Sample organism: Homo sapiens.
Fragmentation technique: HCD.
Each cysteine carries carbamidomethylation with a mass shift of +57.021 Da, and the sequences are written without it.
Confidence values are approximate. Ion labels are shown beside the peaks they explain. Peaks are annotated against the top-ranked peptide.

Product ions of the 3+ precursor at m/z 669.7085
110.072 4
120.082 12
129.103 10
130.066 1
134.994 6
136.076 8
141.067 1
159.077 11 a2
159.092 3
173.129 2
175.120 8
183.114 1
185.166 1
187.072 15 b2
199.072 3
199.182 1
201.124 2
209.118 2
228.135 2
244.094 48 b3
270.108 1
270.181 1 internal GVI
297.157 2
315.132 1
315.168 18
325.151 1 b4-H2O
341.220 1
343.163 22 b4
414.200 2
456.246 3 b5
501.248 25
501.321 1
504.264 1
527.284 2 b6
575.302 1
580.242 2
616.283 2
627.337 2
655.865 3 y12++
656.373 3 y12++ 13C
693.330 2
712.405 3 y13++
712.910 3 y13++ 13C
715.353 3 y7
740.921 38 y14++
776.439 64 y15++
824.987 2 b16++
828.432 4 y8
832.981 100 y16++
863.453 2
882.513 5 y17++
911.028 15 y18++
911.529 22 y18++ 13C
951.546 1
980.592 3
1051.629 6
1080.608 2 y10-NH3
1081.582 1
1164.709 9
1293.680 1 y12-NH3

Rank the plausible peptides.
{"DAGVIAGLNVLRIINEPTAA": 0.90}